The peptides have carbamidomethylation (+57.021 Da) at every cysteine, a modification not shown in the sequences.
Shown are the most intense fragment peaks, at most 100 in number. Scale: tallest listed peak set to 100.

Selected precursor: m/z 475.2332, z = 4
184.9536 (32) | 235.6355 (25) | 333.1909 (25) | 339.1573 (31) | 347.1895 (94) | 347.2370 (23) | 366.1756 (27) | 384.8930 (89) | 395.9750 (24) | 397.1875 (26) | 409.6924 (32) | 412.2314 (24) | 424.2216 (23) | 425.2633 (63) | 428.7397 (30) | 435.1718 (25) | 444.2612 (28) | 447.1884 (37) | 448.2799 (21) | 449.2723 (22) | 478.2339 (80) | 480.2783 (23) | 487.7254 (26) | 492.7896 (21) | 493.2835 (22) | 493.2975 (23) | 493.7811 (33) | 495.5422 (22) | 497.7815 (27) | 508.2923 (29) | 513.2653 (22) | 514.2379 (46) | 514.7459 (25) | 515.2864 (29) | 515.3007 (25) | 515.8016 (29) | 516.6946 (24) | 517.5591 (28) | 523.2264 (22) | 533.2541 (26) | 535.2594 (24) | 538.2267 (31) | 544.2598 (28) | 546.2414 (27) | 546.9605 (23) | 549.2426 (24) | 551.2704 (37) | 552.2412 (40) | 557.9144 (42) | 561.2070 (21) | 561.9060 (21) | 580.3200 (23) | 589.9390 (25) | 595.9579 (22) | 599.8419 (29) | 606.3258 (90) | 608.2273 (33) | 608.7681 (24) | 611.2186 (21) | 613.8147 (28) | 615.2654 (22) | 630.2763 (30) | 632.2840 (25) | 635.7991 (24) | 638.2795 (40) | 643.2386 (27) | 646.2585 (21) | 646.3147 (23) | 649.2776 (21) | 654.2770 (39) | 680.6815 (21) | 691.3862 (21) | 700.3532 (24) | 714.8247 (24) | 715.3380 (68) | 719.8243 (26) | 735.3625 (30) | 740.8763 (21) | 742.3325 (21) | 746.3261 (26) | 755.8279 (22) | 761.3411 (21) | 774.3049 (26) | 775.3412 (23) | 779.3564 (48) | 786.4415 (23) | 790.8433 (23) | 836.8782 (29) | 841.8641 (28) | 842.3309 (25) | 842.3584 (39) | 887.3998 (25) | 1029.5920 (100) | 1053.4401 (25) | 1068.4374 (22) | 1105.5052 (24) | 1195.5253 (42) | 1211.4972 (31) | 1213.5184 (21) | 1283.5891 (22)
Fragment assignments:
| m/z | ion |
|---|---|
| 347.1895 | y3 +AEK |
| 478.2339 | y4 +M |
| 606.3258 | y5 +K |
| 735.3625 | y6 +E |
| 714.8247 | y11 2+ |
| 779.3564 | y12 2+ +E |
| 557.9144 | y13 3+ +N |
| 638.2795 | b10-NH3 2+ |
Rank 1: ILNEMRDQYEKMAEK
Probability correct: 0.90
Modified residues: none | Molecular formula: C80H132N22O27S2 | Error: -1.9 ppm | Explained intensity: 15% | Bonds covered: 7 of 14 | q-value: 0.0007 | Stretches of unproven order: M5-Y9, A13-K15

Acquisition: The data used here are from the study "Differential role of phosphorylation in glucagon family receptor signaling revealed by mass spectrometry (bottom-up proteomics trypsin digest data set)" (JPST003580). The sample was obtained from Homo sapiens. Conditions of this sample: strain: FreeStyle 293-F; material: cells; treatment: vehicle (DMSO); time: 10 min. Enzyme: trypsin.